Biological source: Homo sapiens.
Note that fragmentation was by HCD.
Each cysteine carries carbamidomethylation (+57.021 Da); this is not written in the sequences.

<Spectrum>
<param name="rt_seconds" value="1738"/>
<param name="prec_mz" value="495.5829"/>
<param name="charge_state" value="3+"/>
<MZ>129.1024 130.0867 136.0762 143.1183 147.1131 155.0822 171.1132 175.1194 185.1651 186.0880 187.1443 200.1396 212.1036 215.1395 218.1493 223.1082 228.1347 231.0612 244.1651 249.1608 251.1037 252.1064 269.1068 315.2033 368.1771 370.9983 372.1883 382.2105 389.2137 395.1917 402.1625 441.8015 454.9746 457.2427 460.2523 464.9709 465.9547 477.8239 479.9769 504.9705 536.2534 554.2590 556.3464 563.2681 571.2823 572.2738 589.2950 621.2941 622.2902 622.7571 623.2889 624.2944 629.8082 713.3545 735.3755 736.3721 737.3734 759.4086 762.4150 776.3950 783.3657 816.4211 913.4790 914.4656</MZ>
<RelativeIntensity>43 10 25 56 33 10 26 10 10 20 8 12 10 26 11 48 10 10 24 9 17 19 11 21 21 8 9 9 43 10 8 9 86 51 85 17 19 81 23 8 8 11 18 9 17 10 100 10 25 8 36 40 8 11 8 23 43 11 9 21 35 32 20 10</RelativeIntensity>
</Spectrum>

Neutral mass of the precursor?
In daltons, 1483.727, from (m/z − 1.00728) × 3.

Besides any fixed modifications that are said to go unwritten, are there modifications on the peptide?
None to report.

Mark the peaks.
y6 at 589.2950, y5 at 460.2523, a2 at 143.1183, y10 2+ at 457.2427, y1-H2O at 129.1024, y4 at 389.2137, b9 at 783.3657, y1 at 147.1131, y9 at 816.4211, b2 at 171.1132, y10 at 913.4790, y6-H2O at 571.2823, a3 at 200.1396, b6-H2O at 554.2590, y2 at 218.1493, y8 at 759.4086, y1-NH3 at 130.0867, internal PGG at 212.1036, b6 at 572.2738, b3 at 228.1347, y4-NH3 at 372.1883, internal GQES at 402.1625

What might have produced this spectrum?
1) AVGQESPGGLEAGNAK, high, 99%

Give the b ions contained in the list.
b2, b3, b6 and b9.

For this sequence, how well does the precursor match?
Theoretical m/z 495.5828; mass error +0.1 ppm.

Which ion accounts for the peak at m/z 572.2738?
Ion: b6. m/z: 572.2738. Corresponds to the first 6 residues (AVGQES), charge 1+.